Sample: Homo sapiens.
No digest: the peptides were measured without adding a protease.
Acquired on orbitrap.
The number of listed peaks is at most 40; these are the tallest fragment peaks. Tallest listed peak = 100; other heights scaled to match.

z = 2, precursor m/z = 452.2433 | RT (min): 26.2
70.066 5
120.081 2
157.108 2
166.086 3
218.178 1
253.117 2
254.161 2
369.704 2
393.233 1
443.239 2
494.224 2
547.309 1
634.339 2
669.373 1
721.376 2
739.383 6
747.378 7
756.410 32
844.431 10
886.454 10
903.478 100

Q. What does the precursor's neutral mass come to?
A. 902.472 Da. Working: subtract the proton mass 1.00728 from the m/z, then multiply by 2.

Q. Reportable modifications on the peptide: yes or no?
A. No.

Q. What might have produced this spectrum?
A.
- RPRPGSSF	near certain

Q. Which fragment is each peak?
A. imm(P) (70.066), imm(F) (120.081), y1 (166.086), y2 (253.117), b2 (254.161), b7++ (369.704), b3-NH3 (393.233), parent-H2O++ (443.239), y5 (494.224), b5-NH3 (547.309), b6-NH3 (634.339), b7-NH3 (721.376), y7 (747.378), parent (903.478)

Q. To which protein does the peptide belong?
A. Plexin-C1 (PLXNC1, O60486), residues 98 to 105.

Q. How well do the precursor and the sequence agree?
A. The expected m/z is 452.2434, making the error -0.2 ppm.